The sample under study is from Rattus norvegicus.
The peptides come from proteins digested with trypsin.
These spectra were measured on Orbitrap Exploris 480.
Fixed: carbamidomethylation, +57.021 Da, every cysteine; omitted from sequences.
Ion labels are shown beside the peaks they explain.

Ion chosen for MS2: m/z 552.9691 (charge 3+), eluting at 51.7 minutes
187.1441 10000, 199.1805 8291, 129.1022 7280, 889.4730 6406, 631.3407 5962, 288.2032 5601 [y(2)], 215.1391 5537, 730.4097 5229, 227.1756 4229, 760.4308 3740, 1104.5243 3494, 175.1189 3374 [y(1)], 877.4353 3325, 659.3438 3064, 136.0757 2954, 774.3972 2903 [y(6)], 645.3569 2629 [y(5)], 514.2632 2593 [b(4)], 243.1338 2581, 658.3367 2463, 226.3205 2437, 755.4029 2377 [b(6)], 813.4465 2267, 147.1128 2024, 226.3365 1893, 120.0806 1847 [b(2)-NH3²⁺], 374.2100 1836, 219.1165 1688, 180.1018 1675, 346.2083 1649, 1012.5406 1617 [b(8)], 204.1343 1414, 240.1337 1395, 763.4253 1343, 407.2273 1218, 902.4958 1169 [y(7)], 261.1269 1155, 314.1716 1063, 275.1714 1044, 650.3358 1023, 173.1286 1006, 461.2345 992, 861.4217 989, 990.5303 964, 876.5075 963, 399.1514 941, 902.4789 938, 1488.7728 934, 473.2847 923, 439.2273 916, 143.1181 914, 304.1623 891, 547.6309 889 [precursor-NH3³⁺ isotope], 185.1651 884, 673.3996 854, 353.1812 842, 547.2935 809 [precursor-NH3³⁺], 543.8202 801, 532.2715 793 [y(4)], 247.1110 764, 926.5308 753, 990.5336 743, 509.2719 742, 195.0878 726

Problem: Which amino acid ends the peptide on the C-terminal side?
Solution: Arginine, R.

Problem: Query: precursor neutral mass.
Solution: 1655.885 Da, which is the difference m/z − 1.00728 multiplied by 3.

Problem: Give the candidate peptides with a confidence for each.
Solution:
1) VREEIQKELEDLR | very strong
Apparently also in the isolation window: TLESSIQGLR (2+, m/z 552.31): 215.14 [b(2)], 473.28 [y(4)], 673.40 [y(6)], 760.43 [y(7)], 889.47 [y(8)]